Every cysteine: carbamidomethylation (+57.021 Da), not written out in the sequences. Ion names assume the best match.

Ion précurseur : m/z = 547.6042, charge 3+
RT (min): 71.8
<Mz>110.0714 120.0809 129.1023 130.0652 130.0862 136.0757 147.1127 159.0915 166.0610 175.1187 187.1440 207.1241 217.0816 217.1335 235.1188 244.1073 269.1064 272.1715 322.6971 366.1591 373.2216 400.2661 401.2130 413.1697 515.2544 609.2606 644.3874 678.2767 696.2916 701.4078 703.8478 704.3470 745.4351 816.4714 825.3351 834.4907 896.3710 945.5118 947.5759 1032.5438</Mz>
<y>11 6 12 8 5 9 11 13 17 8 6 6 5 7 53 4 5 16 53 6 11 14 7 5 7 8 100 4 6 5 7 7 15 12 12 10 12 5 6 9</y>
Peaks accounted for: 175.1187 y1 +R | 272.1715 y2 +P | 400.2661 y3 +K | 644.3874 y5 +PF | 322.6971 y5²⁺ | 745.4351 y6 +T | 373.2216 y6²⁺ | 816.4714 y7 +A | 945.5118 y8 +E | 1032.5438 y9 +S | 703.8478 y12²⁺ +MGW | 515.2544 y13³⁺ +H | 235.1188 b2 +PH | 366.1591 b3 +M | 609.2606 b5 +GW | 696.2916 b6 +S | 825.3351 b7 +E | 413.1697 b7²⁺ | 896.3710 b8 +A | 678.2767 b6-H2O | 207.1241 a2 | 217.0816 SE internal | 244.1073 GW internal | 269.1064 HM internal | 110.0714 imm(H) | 120.0809 imm(F) | 159.0915 imm(W) | 704.3470 y12²⁺ isotope
Proposed peptides:
  PHMGWSEATPFKPR (very strong, 99%)
Modified residues: none
Molecular formula: C75H109N21O19S
Monoisotopic mass: 1639.7929 Da
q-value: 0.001
Observed mass: 1639.791 Da
Residues whose order the peaks leave open: G4-W5, P10-F11

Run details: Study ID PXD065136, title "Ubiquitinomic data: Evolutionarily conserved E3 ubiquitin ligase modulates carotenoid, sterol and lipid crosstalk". The sample derives from Phaffia rhodozyma. Conditions of this sample: strain: CBS 6938; genotype: wild type; material: cells; time: 12 h culture; extract: K-ε-GG ubiquitin remnant peptide enrichment. The enzyme used for digestion was trypsin. Mass spectrometer Q Exactive HF-X, fragmentation HCD.